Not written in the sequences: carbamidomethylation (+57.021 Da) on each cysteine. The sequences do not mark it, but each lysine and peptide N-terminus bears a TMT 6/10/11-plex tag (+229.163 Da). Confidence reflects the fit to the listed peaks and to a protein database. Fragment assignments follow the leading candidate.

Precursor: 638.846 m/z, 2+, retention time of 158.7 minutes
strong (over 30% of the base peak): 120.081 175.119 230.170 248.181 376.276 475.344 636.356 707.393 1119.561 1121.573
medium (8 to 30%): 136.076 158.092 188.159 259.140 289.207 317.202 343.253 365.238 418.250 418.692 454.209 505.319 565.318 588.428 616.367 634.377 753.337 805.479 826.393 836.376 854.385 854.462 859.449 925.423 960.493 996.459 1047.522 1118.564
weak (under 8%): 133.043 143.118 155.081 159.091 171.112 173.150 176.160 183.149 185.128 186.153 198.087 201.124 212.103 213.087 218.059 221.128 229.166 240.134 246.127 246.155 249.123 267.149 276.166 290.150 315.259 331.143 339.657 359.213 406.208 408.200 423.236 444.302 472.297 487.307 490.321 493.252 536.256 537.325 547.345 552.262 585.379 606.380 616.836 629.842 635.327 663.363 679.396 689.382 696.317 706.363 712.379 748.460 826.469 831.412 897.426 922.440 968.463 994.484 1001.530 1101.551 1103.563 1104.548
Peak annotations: 230.170 [tag ion], 707.393 [b5], 120.081 [imm(F)], 636.356 [b4], 175.119 [y1], 854.462 [b6], 565.318 [b3], 317.202 [b1], 418.250 [b2], 158.092 [y1-NH3], 259.140 [y2-NH3], 960.493 [y8], 859.449 [y7], 289.207 [a1], 826.469 [a6], 406.208 [y3-NH3], 629.842 [prec-H2O^2+], 1001.530 [b7], 276.166 [y2], 290.150 [internal FAA], 679.396 [a5], 423.236 [y3], 537.325 [a3], 689.382 [b5-H2O], 712.379 [y6]
Assignment: STFAAFFTR
Match probability: 99%
Mods: only the fixed ones
Calculated mass: 1275.6815 Da
Matched intensity: 40%
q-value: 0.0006
Source protein: Transketolase (TKT, P29401)
Protein's organism: Homo sapiens
Specificity: one end was not made by the enzyme

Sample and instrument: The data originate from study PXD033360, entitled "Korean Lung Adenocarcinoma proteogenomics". Source species: Homo sapiens. The sample: material: lung tissue; clinical group: never-smoker lung adenocarcinoma without EGFR or ALK alteration; extract: tryptic peptides, high-pH reversed-phase fraction, global proteome; fraction: 3. enzyme=trypsin. The fragmentation method was HCD, and the measurements were made on Q Exactive.